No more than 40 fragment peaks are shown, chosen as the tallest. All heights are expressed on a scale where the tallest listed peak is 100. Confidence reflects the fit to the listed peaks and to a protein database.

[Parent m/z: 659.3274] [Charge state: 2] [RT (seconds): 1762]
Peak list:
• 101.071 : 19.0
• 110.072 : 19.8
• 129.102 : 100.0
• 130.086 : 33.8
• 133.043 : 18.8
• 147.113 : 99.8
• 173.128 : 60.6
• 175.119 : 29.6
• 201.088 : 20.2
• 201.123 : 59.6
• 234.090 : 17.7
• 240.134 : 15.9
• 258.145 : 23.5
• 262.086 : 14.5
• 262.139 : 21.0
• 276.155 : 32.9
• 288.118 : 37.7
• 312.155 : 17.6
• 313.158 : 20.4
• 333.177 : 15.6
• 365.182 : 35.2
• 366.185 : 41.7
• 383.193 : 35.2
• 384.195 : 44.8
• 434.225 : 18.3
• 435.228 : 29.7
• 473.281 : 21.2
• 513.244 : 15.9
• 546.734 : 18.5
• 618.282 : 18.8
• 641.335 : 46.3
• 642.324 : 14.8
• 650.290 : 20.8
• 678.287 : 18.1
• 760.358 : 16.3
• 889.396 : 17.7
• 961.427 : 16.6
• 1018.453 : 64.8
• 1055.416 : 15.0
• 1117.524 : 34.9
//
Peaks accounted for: [(175.119, "y1"), (618.282, "y6"), (760.358, "y8"), (961.427, "y11"), (1018.453, "y12"), (1117.524, "y13"), (201.123, "b2"), (173.128, "a2")]
Leading candidate: TVVGGGSAAGEGEAR (prob. 85%); or other (prob. 15%)
Modified residues: none | Molecular formula: C52H88N18O22 | Monoisotopic mass: 1316.6321 Da | Error: +6.2 ppm | Explained intensity: 25% | Bonds covered: 6 of 14 | Source protein: XK-related protein 4 (XKR4, Q5GH76) | Position in protein: 194-208 | Species: Homo sapiens | Neutral mass: 1316.640 Da | Order taken from the database: T1-V2, G5-S7, G10-A14

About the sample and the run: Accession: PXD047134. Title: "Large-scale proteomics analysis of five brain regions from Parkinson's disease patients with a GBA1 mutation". The sample material stems from Homo sapiens. The sample: material: brain tissue; clinical group: idiopathic Parkinson's disease. Digestion enzyme: trypsin. Instrument: Q Exactive HF; fragmentation: HCD.